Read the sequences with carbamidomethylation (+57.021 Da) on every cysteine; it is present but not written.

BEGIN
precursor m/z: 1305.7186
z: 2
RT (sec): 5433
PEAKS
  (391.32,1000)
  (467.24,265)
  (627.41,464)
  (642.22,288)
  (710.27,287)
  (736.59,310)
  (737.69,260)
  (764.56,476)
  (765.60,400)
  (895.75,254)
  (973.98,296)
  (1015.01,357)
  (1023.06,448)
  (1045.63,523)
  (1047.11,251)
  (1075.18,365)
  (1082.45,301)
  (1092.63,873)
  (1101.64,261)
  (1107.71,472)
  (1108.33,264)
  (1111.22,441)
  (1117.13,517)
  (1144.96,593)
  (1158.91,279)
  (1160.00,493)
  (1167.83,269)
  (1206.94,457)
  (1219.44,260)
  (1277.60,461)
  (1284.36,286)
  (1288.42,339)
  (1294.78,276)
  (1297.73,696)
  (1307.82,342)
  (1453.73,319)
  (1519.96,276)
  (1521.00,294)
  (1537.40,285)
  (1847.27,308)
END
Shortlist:
* KAIDAAGHPALLFVDGVSSIGSLPFK (prob. 90%)
Elemental formula: C121H192N30O34
Bonds covered: 7 of 25
Precursor neutral mass: 2609.423 Da
Annotated peaks: y3 = 391.32; b7 = 627.41; a8 = 736.59; b8 = 764.56; b11 = 1045.63; b12 = 1158.91; y12 = 1206.94; b15 = 1519.96; b15 M+1 = 1521.00; y18 = 1847.27

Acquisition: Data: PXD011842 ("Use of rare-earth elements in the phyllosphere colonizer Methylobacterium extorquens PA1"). Organism: Methylorubrum extorquens PA1. Recorded for this sample: strain: PA1; material: bacterial cells. Proteins were subjected to digestion with trypsin. Tandem mass spectra were obtained on Orbitrap Fusion by means of HCD fragmentation. Low-resolution MS/MS; allow 0.5 m/z on fragment masses.